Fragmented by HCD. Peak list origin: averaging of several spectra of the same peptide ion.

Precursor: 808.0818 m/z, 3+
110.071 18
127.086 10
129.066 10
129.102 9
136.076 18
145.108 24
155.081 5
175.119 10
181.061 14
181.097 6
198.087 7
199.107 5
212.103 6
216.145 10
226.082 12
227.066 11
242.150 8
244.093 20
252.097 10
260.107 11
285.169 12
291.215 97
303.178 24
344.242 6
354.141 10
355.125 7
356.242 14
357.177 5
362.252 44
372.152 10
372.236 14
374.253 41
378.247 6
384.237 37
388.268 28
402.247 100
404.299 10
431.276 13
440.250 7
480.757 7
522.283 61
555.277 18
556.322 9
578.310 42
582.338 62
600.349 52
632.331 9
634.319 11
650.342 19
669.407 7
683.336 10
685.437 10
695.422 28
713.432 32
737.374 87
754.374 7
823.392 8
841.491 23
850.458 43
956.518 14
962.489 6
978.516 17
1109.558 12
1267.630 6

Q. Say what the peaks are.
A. 402.247: b3 | 291.215: y1 | 737.374: y5 | 582.338: b5-H2O | 522.283: y3 | 600.349: b5 | 362.252: y2 | 850.458: y6 | 374.253: a3 | 384.237: b3-H2O | 713.432: b6 | 695.422: b6-H2O | 303.178: b2 | 145.108: cleaved tag | 841.491: b7 | 244.093: int(QD) | 650.342: y4 | 555.277: y8^2 | 978.516: y7 | 956.518: b8 | 1109.558: y8 | 285.169: b2-H2O | 260.107: int(MQ) | 634.319: y10^2 | 685.437: a6 | 216.145: b1 | 372.152: int(QDQ) | 683.336: int(PTIQDQ) | 632.331: y4-H2O | 242.150: int(IQ) | 440.250: int(PTIQ) | 480.757: y7-H2O^2 | 1267.630: y10 | 181.097: int(PT-H2O) | 344.242: y2-H2O | 199.107: int(PT) | 357.177: int(IQD)

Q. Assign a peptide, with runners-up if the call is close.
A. (itraq4)-ASVPTIQDQASAMQLSQC(cam)AK(itraq4) (near certain, 99%)

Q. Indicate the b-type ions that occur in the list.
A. b1, b2, b3, b5, b6, b7 and b8.

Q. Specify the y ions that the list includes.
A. y1, y2, y3, y4, y5, y6, y7, y8 and y10.